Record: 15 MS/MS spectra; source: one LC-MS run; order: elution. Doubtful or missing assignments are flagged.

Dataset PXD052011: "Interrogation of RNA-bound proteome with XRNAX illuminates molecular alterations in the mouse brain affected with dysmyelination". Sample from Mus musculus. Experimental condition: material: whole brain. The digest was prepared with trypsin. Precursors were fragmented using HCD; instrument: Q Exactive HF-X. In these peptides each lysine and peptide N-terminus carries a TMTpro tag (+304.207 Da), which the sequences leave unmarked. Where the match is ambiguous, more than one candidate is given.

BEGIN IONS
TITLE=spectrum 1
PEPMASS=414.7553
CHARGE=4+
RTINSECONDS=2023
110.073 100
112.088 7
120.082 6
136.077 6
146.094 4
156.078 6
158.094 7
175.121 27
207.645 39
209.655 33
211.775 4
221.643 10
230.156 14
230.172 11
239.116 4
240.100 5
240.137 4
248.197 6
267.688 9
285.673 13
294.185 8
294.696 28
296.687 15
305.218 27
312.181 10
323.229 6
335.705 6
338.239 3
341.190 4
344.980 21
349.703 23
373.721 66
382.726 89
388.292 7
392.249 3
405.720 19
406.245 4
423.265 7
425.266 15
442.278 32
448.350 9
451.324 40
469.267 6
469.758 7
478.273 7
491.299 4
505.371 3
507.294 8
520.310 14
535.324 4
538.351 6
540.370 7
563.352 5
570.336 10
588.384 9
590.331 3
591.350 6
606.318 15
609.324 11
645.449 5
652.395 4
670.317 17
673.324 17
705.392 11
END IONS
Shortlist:
- HQQLSGLHK (confident)
Formula: C61[13C]14H124N18[15N]4O19 | Protein: RNA-binding protein 10 (Rbm10, Q99KG3) | Protein positions: 777-785 | Observed mass: 1654.992 Da | Residues the ladder does not order: S5-G6
Ion assignments:
- immonium H, 110.073
- b1++, 221.643
- b2++, 285.673
- y2++, 294.696
- whole tag, 305.218
- b3-NH3++, 341.190
- b3++, 349.703
- b4++, 406.245
- y5++, 423.265
- b1, 442.278
- y1, 451.324
- b6-H2O++, 469.267
- b6-NH3++, 469.758
- b6++, 478.273
- y7-NH3++, 535.324
- b2, 570.336
- y2, 588.384

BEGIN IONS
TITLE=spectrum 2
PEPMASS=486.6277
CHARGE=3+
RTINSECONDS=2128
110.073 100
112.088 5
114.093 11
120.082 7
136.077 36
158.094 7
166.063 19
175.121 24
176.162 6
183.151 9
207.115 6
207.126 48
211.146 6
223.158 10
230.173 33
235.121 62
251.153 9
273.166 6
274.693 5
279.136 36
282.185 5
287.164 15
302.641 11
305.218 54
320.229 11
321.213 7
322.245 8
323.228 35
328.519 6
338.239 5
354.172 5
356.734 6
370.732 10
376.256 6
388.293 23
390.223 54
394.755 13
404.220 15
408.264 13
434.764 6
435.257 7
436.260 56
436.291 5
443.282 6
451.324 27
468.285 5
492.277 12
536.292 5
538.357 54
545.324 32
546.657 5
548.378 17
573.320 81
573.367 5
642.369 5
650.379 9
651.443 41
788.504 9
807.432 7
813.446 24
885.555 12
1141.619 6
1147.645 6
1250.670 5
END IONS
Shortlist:
- MHPHLSK (confident)
Formula: C53[13C]14H110N14[15N]4O15S | Protein: RNA-binding protein with serine-rich domain 1 (Rnps1, Q99M28) | Protein positions: 197-203 | Observed mass: 1456.861 Da | Residues the ladder does not order: none
Ion assignments:
- immonium H, 110.073
- HP-CO internal, 207.126
- HL-CO internal, 223.158
- HP internal, 235.121
- HL internal, 251.153
- b2++, 287.164
- whole tag, 305.218
- y4++, 394.755
- b4++, 404.220
- a1, 408.264
- y5-NH3++, 434.764
- b1, 436.260
- y5++, 443.282
- y1, 451.324
- y2, 538.357
- a2, 545.324
- b2, 573.320
- y3, 651.443
- y4, 788.504
- b4, 807.432
- y5, 885.555

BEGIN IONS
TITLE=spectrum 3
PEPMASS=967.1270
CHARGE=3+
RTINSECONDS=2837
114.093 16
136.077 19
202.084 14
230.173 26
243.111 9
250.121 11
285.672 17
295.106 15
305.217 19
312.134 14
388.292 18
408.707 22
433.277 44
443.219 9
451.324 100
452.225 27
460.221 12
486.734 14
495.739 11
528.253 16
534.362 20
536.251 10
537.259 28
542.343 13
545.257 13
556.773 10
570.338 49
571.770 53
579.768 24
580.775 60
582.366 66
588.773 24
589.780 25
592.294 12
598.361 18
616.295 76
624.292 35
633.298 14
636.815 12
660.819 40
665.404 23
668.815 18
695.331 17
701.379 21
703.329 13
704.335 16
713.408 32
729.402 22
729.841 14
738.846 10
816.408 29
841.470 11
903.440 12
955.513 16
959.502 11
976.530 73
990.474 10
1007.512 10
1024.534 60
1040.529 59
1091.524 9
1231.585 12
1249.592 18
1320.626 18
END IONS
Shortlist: unidentified
Observed mass: 2898.359 Da

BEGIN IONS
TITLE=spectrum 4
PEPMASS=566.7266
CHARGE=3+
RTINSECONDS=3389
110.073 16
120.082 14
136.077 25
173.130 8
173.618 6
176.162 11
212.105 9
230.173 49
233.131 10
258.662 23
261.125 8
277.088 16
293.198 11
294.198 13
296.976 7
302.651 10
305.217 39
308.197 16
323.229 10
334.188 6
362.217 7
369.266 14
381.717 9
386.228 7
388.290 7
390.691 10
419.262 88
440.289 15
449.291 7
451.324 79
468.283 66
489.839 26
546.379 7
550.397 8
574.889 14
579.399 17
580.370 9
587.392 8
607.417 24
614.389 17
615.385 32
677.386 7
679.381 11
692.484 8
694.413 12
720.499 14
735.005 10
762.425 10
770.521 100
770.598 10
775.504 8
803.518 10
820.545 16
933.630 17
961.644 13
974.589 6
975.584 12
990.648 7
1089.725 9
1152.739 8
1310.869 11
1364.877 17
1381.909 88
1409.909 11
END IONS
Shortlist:
- KLQIGVK (leaning)
Observed mass: 1697.158 Da
Ion assignments:
- whole tag, 305.217
- b1++, 369.266
- y1, 451.324
- b3++, 489.839
- b4++, 546.379
- y2, 550.397
- b5++, 574.889
- y3, 607.417
- y4, 720.499
- y6, 961.644

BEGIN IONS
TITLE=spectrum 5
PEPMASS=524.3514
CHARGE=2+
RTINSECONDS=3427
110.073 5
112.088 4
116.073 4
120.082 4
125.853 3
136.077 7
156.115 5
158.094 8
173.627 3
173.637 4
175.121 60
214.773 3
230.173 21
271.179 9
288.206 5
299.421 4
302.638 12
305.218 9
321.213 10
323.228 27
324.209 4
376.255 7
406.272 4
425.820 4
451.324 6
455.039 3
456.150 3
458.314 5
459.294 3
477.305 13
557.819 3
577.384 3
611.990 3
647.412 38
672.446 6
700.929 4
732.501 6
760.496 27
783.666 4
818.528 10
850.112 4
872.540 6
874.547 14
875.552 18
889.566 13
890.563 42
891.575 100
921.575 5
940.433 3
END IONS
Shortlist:
- ATIGLIR (fairly confident)
Formula: C41[13C]7H87N11[15N]2O12 | Observed mass: 1046.688 Da | Residues the ladder does not order: none
Ion assignments:
- immonium R-NH3, 112.088
- y1-NH3, 158.094
- y1, 175.121
- y2-NH3, 271.179
- y2, 288.206
- whole tag, 305.218
- b1, 376.255
- y4, 458.314
- b2-H2O, 459.294
- b2, 477.305
- b4, 647.412
- y6, 672.446
- a5, 732.501
- b5, 760.496

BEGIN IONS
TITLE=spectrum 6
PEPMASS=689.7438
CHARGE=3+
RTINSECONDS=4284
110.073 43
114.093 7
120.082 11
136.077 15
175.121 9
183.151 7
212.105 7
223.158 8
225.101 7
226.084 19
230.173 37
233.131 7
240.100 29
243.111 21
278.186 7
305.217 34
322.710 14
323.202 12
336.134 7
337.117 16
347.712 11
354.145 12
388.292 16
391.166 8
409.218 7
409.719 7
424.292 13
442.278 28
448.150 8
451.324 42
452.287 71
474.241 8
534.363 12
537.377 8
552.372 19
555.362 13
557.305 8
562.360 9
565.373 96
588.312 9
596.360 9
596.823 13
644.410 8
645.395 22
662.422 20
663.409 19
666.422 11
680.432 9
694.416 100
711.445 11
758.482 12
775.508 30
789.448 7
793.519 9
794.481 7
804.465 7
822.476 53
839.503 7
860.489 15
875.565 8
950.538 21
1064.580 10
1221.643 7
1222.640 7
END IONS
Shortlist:
- FLEQIQEPLDVK (fairly confident)
Formula: C83[13C]14H157N17[15N]4O27 | Protein: Regulator of sex-limitation candidate 8 (Zfp759, Q7M6X3) | Protein positions: 56-67 | Observed mass: 2066.210 Da | Residues the ladder does not order: I5-E7, P8-V11
Ion assignments:
- immonium F, 120.082
- whole tag, 305.217
- a1, 424.292
- y1, 451.324
- b1, 452.287
- a2, 537.377
- b2, 565.373
- a3, 666.422
- b3, 694.416
- a4, 794.481
- b4-H2O, 804.465
- b4, 822.476
- y5, 875.565

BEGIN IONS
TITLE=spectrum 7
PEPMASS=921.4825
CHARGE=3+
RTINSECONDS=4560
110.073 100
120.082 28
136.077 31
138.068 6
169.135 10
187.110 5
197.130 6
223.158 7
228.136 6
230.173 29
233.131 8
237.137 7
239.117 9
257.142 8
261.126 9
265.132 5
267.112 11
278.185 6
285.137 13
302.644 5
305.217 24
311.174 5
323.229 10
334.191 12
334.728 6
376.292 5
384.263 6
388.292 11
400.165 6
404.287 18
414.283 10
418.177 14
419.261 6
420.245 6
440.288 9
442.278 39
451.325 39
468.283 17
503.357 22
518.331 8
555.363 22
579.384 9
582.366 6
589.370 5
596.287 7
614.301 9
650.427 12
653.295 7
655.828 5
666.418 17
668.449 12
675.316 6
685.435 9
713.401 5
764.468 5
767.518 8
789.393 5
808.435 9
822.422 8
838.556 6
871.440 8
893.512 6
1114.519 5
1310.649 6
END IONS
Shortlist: unidentified
Observed mass: 2761.426 Da

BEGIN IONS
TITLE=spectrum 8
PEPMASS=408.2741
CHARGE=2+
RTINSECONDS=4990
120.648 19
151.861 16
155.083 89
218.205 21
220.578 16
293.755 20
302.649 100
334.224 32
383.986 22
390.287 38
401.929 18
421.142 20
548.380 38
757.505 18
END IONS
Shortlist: unknown
Observed mass: 814.534 Da

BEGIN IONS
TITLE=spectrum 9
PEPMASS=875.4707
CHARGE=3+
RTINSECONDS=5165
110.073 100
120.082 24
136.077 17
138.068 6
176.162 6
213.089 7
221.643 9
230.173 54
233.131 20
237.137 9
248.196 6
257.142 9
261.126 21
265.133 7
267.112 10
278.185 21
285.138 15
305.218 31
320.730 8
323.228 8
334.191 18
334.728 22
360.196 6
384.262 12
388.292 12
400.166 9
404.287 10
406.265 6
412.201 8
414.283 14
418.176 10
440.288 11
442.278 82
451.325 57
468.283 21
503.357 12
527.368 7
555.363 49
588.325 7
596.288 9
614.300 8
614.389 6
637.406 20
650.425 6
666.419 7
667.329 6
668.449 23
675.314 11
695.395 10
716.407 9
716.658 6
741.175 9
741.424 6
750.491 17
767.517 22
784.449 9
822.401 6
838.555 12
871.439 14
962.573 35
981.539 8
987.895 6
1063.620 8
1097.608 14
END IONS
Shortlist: no reliable match
Observed mass: 2623.390 Da

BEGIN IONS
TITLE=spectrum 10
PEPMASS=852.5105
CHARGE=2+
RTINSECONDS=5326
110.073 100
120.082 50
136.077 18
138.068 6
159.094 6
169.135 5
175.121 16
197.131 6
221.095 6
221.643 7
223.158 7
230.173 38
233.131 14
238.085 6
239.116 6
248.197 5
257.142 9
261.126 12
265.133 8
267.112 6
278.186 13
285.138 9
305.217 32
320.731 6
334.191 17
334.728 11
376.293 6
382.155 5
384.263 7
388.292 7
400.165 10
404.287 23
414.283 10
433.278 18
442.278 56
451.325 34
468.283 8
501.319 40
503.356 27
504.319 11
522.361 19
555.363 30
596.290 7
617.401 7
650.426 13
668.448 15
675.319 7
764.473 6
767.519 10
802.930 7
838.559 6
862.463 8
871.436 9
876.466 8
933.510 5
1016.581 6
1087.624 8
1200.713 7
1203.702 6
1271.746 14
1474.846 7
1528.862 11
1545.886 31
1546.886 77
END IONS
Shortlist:
- QALASSILDQVVR (fairly confident)
Formula: C68[13C]7H131N19[15N]2O23 | Protein: Large ribosomal subunit protein mL65 (Mrps30, Q9D0G0) | Protein positions: 164-176 | Observed mass: 1703.006 Da | Residues the ladder does not order: S5-D9, Q10-V12
Ion assignments:
- y1, 175.121
- whole tag, 305.217
- b1, 433.278
- y4, 501.319
- b2, 504.319
- b3, 617.401
- y9, 1016.581
- y10, 1087.624
- y11, 1200.713
- b9, 1203.702
- y12, 1271.746

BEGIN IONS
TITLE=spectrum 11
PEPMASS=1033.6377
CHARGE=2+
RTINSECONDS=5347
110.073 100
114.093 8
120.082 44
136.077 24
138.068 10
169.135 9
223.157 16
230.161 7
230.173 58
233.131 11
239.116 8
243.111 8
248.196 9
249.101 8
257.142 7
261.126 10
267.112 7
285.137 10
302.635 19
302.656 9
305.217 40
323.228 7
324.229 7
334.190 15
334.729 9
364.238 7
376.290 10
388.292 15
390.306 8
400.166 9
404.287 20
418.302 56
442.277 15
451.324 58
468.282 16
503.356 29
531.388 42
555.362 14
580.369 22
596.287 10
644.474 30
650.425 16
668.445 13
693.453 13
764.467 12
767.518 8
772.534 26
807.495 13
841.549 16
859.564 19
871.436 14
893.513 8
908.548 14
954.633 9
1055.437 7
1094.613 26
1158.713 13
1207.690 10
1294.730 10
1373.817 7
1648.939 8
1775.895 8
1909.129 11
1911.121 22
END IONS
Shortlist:
- LLLQSIGETNIEK (confident)
Formula: C80[13C]14H162N18[15N]4O28 | Protein: Zinc finger CCHC domain-containing protein 10 (Zcchc10, Q9CX48) | Protein positions: 63-75 | Observed mass: 2065.261 Da | Residues the ladder does not order: G7-E8
Ion assignments:
- whole tag, 305.217
- a1, 390.306
- b1, 418.302
- y1, 451.324
- b2, 531.388
- y2, 580.369
- b3, 644.474
- y3, 693.453
- b4, 772.534
- y4, 807.495
- b5-H2O, 841.549
- b5, 859.564
- y5, 908.548
- b6-H2O, 954.633
- y7, 1094.613
- b8, 1158.713
- y8, 1207.690
- y9, 1294.730
- b10, 1373.817

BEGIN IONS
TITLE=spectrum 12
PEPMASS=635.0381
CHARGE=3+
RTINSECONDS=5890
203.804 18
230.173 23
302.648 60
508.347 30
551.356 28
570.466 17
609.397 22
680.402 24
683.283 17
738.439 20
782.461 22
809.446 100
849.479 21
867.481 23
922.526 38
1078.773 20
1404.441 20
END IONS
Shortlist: unidentified
Observed mass: 1902.092 Da

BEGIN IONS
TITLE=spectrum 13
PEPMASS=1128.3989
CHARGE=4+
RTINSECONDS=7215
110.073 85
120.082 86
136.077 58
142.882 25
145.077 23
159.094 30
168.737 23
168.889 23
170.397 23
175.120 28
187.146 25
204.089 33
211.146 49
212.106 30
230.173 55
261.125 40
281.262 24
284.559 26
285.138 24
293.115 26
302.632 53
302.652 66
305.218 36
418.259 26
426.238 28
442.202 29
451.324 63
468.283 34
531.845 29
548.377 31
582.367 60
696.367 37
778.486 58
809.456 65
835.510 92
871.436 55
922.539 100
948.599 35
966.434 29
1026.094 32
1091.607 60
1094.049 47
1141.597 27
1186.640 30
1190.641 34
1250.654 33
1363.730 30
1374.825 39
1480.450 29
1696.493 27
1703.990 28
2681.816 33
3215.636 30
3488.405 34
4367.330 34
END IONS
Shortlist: no peptide assigned
Observed mass: 4509.566 Da

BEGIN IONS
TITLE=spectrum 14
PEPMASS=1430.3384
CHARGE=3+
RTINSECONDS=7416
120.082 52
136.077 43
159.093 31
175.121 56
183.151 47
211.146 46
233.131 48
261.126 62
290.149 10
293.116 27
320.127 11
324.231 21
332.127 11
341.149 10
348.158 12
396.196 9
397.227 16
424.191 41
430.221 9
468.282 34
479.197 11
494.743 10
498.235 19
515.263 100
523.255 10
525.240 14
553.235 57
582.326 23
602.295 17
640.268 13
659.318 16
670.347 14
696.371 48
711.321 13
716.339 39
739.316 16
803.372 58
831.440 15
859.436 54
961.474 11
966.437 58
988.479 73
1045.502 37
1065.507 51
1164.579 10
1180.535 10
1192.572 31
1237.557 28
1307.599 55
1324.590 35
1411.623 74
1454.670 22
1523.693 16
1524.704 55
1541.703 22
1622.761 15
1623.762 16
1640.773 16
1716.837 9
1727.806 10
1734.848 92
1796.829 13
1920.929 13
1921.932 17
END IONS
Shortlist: no reliable match
Observed mass: 4287.993 Da

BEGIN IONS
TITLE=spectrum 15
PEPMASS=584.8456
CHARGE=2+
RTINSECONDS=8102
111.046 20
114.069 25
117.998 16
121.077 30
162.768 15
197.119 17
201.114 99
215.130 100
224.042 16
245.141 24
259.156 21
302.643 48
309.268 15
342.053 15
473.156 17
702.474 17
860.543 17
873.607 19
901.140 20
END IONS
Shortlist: not identified
Observed mass: 1167.677 Da